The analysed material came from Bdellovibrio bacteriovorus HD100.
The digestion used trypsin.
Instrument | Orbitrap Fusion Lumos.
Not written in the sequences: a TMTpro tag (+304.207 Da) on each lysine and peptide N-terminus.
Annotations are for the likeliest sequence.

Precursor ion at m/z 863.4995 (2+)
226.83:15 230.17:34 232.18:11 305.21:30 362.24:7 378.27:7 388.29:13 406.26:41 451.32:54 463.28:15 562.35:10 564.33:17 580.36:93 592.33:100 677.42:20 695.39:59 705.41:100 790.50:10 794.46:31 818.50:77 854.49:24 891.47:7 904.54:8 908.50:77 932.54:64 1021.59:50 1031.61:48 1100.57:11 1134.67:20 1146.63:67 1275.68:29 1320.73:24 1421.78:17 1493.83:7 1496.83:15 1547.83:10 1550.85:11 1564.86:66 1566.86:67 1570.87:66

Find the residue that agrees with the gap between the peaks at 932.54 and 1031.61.
They sit 99.07 apart, and that matches valine (V) (residue mass 99.07).

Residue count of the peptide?
The peptide has 10 residues.

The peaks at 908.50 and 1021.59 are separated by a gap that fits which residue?
It works out to 113.09, which fits leucine or isoleucine (L/I) (residue mass 113.08).

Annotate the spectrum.
y1: 451.32
y2: 580.36
y3: 695.39
y4: 794.46
y5: 908.50
y6: 1021.59
y7: 1134.67
y9: 1320.73
b1: 406.26
b2: 463.28
b3: 592.33
b4: 705.41
b5: 818.50
b6: 932.54
b7: 1031.61
b8: 1146.63
b9: 1275.68
y2-H2O: 562.35
y5-NH3: 891.47
a1: 378.27
a3: 564.33
a4: 677.42
a5: 790.50
a6: 904.54
parent-H2O^2: 854.49
tag ion: 305.21

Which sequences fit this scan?
TGEIINVDEK (prob. 99%)

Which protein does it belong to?
DNA-binding protein HU (Bd0711, Q6MPX7), residues 65 to 74.

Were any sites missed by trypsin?
Missed sites: 0.

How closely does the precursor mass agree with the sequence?
The calculated m/z equals 863.4976; accordingly, the error equals +2.3 ppm.

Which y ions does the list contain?
y1, y2, y3, y4, y5, y6, y7 and y9.